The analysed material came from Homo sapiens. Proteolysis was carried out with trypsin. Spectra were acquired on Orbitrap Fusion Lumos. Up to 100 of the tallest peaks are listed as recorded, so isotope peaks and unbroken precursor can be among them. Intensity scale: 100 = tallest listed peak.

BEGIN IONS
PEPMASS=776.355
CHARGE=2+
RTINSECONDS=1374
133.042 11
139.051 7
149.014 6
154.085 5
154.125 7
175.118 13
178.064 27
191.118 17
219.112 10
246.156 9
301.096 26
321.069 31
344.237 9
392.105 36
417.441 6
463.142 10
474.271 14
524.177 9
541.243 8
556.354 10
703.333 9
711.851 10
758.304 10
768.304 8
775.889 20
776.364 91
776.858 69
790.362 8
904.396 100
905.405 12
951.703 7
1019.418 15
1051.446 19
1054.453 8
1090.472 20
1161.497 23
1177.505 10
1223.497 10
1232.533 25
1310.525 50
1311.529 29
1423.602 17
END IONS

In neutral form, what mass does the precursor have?
1550.695 Da, from (m/z − 1.00728) × 2.

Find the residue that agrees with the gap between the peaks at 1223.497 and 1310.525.
A gap of 87.028 fits serine (S), residue mass 87.032.

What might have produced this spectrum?
KISGDTC[Carbamidomethyl]SGGDVEAR, probability 99%

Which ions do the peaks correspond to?
1310.525 y13, 1311.529 y13 isotope, 1051.446 y10, 1423.602 y14, 474.271 y4, 175.118 y1, 133.042 imm C(cam), 1223.497 y12, 1177.505 b12, 246.156 y2, 703.333 y7, 790.362 y8

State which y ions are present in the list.
y1, y2, y4, y7, y8, y10, y12, y13 and y14.

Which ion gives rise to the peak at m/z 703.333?
Assignment for m/z 703.333: y7, i.e. the last 7 residues (GGDVEAR), charge 1+.

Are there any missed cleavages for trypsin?
1, namely after K1.

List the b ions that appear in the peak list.
b12.